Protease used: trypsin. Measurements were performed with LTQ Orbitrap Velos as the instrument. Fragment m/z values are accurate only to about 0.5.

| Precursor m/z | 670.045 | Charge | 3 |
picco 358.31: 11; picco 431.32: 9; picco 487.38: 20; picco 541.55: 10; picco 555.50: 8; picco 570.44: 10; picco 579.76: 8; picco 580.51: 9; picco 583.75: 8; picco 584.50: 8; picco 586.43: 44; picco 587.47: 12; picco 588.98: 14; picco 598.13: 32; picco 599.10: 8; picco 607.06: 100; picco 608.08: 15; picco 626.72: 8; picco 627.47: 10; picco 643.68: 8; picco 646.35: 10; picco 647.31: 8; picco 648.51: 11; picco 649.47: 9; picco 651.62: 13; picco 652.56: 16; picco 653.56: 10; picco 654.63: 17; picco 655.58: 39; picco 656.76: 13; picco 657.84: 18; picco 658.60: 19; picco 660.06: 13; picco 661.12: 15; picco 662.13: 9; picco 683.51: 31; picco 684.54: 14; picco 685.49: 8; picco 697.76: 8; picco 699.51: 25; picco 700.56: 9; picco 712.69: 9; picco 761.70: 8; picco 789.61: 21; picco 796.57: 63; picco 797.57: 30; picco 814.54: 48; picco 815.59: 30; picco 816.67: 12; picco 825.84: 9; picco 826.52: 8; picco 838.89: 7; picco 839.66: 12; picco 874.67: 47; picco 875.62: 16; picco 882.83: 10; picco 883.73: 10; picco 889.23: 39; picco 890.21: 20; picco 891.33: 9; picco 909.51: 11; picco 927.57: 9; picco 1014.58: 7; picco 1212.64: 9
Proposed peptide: LKDGVGLLPTSLDIVENPK
How sure: secure, 99%
Modifications: none
Formula: C90H154N22O29
Calculated mass: 2007.1252 Da
Explained intensity: 53%
Cleavages seen: 10 of 18
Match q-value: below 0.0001
Stretches of unproven order: L1-G6, P9-T10, N17-K19
Peak annotations: y3 358.31, y4 487.38, b11 2+ 541.55, b6 570.44, y5 586.43, y5 M+1 587.47, b12-H2O 2+ 588.98, b12 2+ 598.13, y11 2+ 607.06, y12-H2O 2+ 654.63, b13 2+ 655.58, b7 683.51, b7 M+1 684.54, y6 699.51, y6 M+1 700.56, b15 2+ 761.70, b8 796.57, b8 M+1 797.57, y7 814.54, y7 M+1 815.59, y8 927.57, y9 1014.58, y11 1212.64